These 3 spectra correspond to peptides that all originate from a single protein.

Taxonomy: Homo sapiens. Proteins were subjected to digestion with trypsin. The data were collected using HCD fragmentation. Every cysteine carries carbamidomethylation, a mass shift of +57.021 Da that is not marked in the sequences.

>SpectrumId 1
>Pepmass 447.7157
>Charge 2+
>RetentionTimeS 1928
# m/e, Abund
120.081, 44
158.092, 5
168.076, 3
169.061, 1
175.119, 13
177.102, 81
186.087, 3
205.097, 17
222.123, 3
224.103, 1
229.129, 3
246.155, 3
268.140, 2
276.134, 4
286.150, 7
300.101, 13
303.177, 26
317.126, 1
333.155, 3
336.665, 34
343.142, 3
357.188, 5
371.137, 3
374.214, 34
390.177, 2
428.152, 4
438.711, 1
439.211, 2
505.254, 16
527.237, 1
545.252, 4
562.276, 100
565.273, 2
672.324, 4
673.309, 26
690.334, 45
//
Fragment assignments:
562.276 → y(6)+
177.102 → a(2)+
690.334 → y(7)+
120.081 → Imm-F
374.214 → y(4)+
303.177 → y(3)+
673.309 → y(7)-NH3+
205.097 → b(2)+
505.254 → y(5)+
175.119 → y(1)+
286.150 → y(3)-NH3+
158.092 → y(1)-NH3+
357.188 → y(4)-NH3+
545.252 → y(6)-NH3+
276.134 → int(FQ)
186.087 → int(QG)
229.129 → y(2)-NH3+
333.155 → b(3)+
246.155 → y(2)+
390.177 → b(4)+
438.711 → precursor-H2O++
317.126 → int(QGM)
Candidates, best first:
#1 GFQGMAGAR (0.99)

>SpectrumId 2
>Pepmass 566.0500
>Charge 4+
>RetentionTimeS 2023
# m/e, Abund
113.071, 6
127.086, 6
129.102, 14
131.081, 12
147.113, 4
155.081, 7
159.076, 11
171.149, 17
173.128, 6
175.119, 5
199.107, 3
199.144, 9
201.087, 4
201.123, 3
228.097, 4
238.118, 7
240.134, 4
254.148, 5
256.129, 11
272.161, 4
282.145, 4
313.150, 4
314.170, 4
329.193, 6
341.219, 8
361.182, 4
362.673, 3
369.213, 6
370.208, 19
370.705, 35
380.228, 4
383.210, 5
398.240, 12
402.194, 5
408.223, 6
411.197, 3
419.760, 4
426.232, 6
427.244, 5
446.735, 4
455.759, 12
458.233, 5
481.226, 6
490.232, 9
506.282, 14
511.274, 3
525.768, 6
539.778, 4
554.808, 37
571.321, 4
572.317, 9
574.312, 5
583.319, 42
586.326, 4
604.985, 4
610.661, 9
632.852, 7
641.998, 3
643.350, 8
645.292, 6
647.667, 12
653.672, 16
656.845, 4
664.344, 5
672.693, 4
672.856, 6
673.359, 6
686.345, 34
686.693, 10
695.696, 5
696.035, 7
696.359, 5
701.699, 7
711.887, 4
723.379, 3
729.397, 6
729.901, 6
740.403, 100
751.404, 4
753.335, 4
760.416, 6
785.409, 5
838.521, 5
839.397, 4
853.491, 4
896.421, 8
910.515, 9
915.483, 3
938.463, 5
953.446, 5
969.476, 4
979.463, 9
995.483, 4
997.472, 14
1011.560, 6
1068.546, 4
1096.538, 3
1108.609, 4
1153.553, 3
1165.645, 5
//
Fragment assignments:
740.403 → y(7)+
583.319 → y(12)++
554.808 → y(11)++
370.705 → y(7)++
370.208 → y(11)+++
506.282 → y(10)++
997.472 → b(11)+
455.759 → y(9)++
131.081 → a(2)+
159.076 → b(2)+
256.129 → int(PGT)
910.515 → y(9)+
979.463 → b(11)-H2O+
490.232 → b(11)-H2O++
610.661 → y(19)+++
643.350 → y(6)+
896.421 → b(10)+
155.081 → int(GP)
632.852 → y(13)++
238.118 → int(PGT-H2O)
701.699 → y(22)+++
127.086 → int(GP-CO)
760.416 → y(16)++
645.292 → b(7)+
173.128 → int(TV-CO)
1011.560 → y(10)+
369.213 → int(PTGL)
254.148 → int(VGP)
574.312 → y(12)-H2O++
427.244 → y(8)++
1165.645 → y(12)+
696.359 → b(23)+++
175.119 → y(1)+
672.693 → y(21)+++
272.161 → int(TGL)
1068.546 → a(12)+
711.887 → y(15)++
969.476 → a(11)+
839.397 → b(9)+
1108.609 → y(11)+
313.150 → int(GPTG)
586.326 → y(5)+
853.491 → y(8)+
361.182 → y(3)+
228.097 → b(3)-H2O+
380.228 → int(PGPK)
751.404 → y(16)-H2O++
1096.538 → b(12)+
199.107 → int(PT)
723.379 → y(7)-NH3+
362.673 → b(8)-H2O++
1153.553 → b(13)+
411.197 → b(9)-H2O++
201.123 → int(TV)
Candidates, best first:
#1 GTSGERGPPGTVGPTGLPGPKGER (0.90)

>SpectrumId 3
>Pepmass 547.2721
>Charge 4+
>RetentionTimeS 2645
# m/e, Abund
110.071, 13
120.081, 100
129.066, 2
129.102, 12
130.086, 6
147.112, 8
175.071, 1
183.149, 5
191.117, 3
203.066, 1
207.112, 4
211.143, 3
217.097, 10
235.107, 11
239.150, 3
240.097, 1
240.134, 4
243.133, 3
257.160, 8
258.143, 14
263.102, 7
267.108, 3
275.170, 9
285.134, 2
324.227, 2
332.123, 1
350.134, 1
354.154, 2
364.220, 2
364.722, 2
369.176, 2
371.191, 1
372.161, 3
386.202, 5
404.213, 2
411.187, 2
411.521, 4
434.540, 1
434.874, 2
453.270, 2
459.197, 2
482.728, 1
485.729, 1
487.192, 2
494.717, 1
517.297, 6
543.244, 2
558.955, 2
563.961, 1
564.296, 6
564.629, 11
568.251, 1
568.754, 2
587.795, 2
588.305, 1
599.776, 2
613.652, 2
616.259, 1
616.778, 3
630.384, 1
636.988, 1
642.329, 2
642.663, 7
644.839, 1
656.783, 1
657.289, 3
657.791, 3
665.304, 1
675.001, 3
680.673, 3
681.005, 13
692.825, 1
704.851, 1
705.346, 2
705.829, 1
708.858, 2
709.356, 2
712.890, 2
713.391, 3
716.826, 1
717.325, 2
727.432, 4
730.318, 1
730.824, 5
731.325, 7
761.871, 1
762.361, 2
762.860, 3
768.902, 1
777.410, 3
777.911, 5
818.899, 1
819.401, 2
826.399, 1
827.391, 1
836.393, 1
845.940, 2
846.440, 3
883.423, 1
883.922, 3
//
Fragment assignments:
120.081 → Imm-F
258.143 → y(2)-NH3+
110.071 → Imm-H
129.102 → y(1)-H2O+
235.107 → a(2)+
275.170 → y(2)+
257.160 → y(2)-H2O+
147.112 → y(1)+
263.102 → b(2)+
517.297 → y(4)+
130.086 → y(1)-NH3+
386.202 → y(3)-H2O+
183.149 → int(PI-CO)
727.432 → y(6)+
211.143 → int(PI)
243.133 → int(LE)
267.108 → int(HE)
404.213 → y(3)+
285.134 → int(FH)
487.192 → int(DSFH)
364.220 → y(6)++
411.187 → b(10)+++
453.270 → int(PILE)
324.227 → int(PIL)
730.318 → b(12)++
332.123 → b(3)-H2O+
630.384 → y(5)+
371.191 → int(LEQ)
563.961 → y(14)+++
883.423 → b(15)-NH3++
350.134 → b(3)+
203.066 → int(DS)
175.071 → int(DS-CO)
Candidates, best first:
#1 FDSFHENTRPPMPILEQK (0.99)

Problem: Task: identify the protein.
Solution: Collagen alpha-1(XX) chain (COL20A1, Q9P218).

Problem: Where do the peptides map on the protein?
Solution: GFQGMAGAR (1153-1161), GTSGERGPPGTVGPTGLPGPKGER (1162-1185), FDSFHENTRPPMPILEQK (1210-1227).

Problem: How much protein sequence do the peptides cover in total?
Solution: They account for 51 of the protein's 1284 residues (4%).